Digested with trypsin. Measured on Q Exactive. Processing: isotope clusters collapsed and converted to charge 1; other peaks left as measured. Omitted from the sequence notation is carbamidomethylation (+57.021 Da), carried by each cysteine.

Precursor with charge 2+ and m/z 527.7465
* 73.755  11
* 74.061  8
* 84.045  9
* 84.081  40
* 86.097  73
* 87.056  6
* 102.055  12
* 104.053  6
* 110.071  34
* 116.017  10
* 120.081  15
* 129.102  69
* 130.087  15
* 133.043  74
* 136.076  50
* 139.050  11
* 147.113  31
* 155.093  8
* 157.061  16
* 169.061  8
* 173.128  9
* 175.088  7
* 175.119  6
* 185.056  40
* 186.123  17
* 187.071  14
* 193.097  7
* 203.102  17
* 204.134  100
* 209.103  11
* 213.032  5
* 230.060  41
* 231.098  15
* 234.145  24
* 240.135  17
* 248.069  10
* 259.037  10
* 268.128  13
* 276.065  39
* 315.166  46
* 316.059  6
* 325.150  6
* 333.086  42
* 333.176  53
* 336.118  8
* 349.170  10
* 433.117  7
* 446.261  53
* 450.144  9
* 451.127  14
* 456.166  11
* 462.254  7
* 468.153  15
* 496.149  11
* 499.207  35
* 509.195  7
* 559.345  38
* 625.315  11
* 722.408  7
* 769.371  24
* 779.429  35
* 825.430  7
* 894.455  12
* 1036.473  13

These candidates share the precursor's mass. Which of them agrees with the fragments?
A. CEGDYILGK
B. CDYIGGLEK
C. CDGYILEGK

C; CDGYILEGK. b and y ions that find a matching peak: 3 for A, 5 for B and 11 for C.

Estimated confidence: 99%
Fragment annotation: 204.13 y2; 133.04 a1; 86.10 L/I immonium; 129.10 y1-H2O; 333.18 y3; 446.26 y4; 136.08 Y immonium; 315.17 y3-H2O; 333.09 b3; 84.08 K-NH3 immonium; 276.07 b2; 559.35 y5; 779.43 y7; 147.11 y1; 186.12 y2-H2O; 130.09 y1-NH3; 468.15 a4; 187.07 internal EG; 102.06 E immonium; 894.46 y8; 496.15 b4; 248.07 a2; 84.05 E-H2O immonium; 169.06 internal EG-H2O; 336.12 internal DGY; 722.41 y6